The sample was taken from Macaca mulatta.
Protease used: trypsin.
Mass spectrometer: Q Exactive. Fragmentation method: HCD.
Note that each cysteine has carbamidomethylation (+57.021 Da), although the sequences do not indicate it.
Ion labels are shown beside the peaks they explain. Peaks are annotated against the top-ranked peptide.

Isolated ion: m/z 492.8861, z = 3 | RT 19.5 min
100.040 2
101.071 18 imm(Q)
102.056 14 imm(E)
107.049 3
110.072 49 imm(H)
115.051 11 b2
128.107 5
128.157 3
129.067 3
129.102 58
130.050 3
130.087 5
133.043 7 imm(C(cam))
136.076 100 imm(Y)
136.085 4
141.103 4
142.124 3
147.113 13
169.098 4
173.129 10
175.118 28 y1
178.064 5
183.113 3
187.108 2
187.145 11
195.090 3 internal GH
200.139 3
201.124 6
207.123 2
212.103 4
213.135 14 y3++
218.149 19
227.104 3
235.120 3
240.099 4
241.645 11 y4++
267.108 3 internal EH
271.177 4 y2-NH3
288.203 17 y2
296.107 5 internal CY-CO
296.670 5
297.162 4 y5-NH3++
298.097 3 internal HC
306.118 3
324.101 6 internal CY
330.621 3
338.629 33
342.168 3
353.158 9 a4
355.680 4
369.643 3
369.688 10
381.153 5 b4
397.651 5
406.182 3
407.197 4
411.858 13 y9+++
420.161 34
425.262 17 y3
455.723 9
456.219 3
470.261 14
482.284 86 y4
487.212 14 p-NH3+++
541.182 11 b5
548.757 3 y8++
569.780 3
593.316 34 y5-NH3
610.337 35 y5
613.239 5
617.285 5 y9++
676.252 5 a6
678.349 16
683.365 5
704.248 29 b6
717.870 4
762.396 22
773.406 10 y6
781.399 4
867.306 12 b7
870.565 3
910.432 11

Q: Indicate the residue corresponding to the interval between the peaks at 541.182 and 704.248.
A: Taking the difference yields 163.066, in agreement with tyrosine (Y), residue mass 163.063.

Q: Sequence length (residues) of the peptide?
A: Number of residues: 12.

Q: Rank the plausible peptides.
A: {"GGEHCYYQGHIR": 0.99}